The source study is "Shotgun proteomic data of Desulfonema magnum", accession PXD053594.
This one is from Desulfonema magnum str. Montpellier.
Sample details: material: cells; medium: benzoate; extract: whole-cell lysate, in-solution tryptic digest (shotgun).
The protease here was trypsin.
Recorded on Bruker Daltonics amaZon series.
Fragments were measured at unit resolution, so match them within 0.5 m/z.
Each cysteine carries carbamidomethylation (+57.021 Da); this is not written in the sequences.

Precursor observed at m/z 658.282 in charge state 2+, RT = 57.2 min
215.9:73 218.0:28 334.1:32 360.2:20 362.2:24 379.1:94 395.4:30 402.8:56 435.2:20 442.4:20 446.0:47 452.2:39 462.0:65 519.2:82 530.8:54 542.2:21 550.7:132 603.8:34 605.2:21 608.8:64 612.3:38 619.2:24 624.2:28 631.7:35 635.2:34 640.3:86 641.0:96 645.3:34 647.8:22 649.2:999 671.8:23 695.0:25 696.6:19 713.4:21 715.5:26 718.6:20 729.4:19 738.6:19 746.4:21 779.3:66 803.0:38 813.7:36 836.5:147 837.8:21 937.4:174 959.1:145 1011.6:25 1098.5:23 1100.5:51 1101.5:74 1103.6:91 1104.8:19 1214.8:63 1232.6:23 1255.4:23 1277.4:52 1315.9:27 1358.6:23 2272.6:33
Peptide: TNYTGDPDSFAK
Est. probability: 0.99
Modified residues: none | Molecular formula: C57H82N14O22 | Theoretical neutral mass: 1314.5728 Da | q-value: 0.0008 | Protein match: 2-amino-3,7-dideoxy-D-threo-hept-6-ulosonate synthase (aroA', A0A975BV66) | Taxon: Desulfonema magnum | Precursor neutral mass: 1314.549 Da
What each peak is: 218.0 y2; 362.2 b3-NH3; 379.1 b3; 435.2 y4-NH3; 462.0 b4-H2O; 519.2 b5-H2O; 550.7 y10^2; 624.2 a6; 635.2 b6-NH3; 649.2 precursor-H2O^2; 779.3 y7; 836.5 y8; 937.4 y9; 1098.5 b10; 1100.5 y10